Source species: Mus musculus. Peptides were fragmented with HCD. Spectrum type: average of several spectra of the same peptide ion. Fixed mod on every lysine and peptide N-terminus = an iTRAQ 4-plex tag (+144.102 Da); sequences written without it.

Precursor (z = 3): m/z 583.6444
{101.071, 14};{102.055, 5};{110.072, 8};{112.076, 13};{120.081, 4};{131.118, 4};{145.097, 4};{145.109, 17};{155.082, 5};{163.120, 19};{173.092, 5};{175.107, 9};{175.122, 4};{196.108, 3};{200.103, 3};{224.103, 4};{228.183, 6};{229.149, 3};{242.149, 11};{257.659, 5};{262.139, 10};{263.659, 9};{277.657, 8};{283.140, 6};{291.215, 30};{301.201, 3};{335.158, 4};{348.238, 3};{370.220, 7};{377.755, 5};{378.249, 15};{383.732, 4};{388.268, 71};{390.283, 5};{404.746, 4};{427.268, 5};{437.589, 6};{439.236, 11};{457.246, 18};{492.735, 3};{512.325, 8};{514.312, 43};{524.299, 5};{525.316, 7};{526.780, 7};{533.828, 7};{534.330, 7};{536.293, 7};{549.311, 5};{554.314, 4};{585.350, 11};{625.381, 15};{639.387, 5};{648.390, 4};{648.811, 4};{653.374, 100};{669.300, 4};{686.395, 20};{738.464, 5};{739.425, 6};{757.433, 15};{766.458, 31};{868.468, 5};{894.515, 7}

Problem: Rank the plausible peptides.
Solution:
1. PQSPVIQATAGS[+79.9663]PK (confident, 99%)

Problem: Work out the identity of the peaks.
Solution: 653.37 b5 | 388.27 y2 | 514.31 y4-98 | 766.46 b6 | 291.22 y1 | 686.40 y6-98 | 145.11 cleaved tag | 757.43 y7-98 | 625.38 a5 | 101.07 Q immonium | 242.15 IQ internal | 585.35 y5-98 | 370.22 b2 | 536.29 b4-18 | 894.52 b7 | 738.46 a6 | 257.66 y4-98^2+ | 155.08 AT-18 internal | 173.09 AT internal | 145.10 AT-28 internal | 200.10 QA internal | 229.15 y3-98^2+

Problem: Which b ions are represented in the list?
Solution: b2, b5, b6 and b7.